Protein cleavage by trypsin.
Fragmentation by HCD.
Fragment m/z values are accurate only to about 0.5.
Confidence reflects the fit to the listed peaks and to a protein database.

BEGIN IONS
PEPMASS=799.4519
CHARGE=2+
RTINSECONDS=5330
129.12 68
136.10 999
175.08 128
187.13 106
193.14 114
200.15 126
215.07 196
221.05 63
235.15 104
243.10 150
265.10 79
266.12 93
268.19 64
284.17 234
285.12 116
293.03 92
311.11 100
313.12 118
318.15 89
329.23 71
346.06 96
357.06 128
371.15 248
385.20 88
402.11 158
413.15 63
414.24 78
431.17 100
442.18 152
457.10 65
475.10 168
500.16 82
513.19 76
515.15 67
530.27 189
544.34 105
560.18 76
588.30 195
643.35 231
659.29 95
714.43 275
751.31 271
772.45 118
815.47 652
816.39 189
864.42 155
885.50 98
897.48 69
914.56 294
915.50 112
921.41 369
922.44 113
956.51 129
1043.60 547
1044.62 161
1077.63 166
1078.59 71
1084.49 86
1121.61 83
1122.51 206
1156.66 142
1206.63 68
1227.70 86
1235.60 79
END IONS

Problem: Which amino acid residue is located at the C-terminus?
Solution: Lysine, i.e. K.

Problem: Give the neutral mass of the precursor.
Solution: Using (m/z − 1.00728) × 2, the mass is 1596.889 Da.

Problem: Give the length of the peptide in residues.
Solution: Number of residues: 14.

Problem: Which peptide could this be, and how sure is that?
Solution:
1) LEQAISALIDLFHK	very strong

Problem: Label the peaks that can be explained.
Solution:
- 129.12: y1-H2O+
- 215.07: a2+
- 243.10: b2+
- 266.12: y2-H2O+
- 284.17: y2+
- 371.15: b3+
- 413.15: y3-H2O+
- 431.17: y3+
- 442.18: b4+
- 513.19: y9-H2O++
- 544.34: y4+
- 659.29: y5+
- 772.45: y6+
- 885.50: y7+
- 921.41: b9-H2O+
- 922.44: b9-H2O+ iso1
- 956.51: y8+
- 1043.60: y9+
- 1044.62: y9+ iso1
- 1156.66: y10+
- 1227.70: y11+

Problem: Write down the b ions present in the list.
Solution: b2, b3 and b4.

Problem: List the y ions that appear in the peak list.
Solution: y2, y3, y4, y5, y6, y7, y8, y9, y10 and y11.